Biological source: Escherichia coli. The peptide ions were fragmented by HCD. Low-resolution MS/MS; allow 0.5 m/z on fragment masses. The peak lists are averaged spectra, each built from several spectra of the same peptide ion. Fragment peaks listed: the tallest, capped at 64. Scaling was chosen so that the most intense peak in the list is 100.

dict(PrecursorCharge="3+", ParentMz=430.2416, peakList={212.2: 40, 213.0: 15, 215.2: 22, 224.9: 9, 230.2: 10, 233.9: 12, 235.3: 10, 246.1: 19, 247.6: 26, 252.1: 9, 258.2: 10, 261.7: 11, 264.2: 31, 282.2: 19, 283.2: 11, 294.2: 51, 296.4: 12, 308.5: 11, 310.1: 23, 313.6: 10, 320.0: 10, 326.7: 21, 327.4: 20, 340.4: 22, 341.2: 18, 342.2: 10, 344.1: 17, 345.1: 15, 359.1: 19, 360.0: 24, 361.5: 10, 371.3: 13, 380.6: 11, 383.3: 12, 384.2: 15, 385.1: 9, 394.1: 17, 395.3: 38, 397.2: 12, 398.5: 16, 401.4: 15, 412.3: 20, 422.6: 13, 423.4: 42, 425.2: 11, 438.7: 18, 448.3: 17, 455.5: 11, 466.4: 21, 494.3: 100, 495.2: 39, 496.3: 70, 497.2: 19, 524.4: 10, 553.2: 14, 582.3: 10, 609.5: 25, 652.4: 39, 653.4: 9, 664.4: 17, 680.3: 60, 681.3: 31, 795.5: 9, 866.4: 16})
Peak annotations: y3 395.3 | y4 496.3 | y5 609.5 | y6 795.5 | y6++ 398.5 | y7 866.4 | b2 294.2 | b3 423.4 | b3++ 212.2 | b4 494.3 | b4++ 247.6 | b5 680.3 | b6++ 397.2 | y2-H2O 258.2 | b4 13C 495.2 | y4 13C 497.2 | b5 13C 681.3
Candidates:
1) RHEAWITL[Label:13C(6)]EK | 0.99
Formula: C52[13C]6H91N17O16 | Residues the ladder does not order: R1-H2, L8-K10